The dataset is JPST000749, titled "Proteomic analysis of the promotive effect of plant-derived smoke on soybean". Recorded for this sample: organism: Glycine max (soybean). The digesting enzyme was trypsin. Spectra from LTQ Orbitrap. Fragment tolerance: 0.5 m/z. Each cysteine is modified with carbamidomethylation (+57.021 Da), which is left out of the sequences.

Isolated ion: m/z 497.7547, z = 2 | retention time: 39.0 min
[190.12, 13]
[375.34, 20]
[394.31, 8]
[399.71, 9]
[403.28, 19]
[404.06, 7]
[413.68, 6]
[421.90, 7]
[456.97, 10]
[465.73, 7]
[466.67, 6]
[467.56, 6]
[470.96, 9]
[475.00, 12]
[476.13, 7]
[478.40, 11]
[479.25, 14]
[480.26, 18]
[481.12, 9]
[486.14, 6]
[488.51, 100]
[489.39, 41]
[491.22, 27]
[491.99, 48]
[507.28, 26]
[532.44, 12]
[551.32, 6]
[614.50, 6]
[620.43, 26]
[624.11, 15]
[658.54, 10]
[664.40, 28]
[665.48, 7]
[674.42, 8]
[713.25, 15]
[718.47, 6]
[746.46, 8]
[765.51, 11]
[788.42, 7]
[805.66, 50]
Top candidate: (ac)-M(ox)FGIIGGNK
Confidence: more likely than not
Also possible: (ac)-M(ox)FGILGGNK, less likely
Observed mass: 993.495 Da
Annotation (best match): 375.34 y4; 488.51 y5; 658.54 y7; 805.66 y8; 403.28 y8^2; 190.12 b1; 394.31 b3; 507.28 b4; 620.43 b5; 788.42 y8-17